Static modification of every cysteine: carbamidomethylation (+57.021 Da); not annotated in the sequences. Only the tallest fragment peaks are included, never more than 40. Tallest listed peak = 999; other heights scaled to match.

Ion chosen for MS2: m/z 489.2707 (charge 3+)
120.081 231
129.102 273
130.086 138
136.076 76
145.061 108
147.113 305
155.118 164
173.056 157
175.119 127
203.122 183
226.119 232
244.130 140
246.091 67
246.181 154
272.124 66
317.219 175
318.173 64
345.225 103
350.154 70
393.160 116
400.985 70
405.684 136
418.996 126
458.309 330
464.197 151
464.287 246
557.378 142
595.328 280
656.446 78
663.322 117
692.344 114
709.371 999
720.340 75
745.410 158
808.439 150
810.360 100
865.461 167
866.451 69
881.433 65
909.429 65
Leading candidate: FDRPFM(ox)VVIAVR, probability 99%
Calculated monoisotopic mass: 1464.7911 Da
Error: -0.6 ppm
Source protein: Thyroxine-binding globulin (LOC127375470, A0A8P4KNY5)
Precursor neutral mass: 1464.790 Da
Ion assignments:
m/z 458.31: y4
m/z 120.08: immonium F
m/z 557.38: y5
m/z 405.68: b6++
m/z 175.12: y1
m/z 663.32: b5
m/z 345.23: y3
m/z 810.36: b6
m/z 656.45: y6
m/z 909.43: b7
m/z 881.43: a7

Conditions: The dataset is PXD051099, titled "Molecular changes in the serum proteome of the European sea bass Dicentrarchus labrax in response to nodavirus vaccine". This sample is of Dicentrarchus labrax origin. Sample details: material: blood serum. The protease used was trypsin. The mass spectrometer was Orbitrap Exploris 480.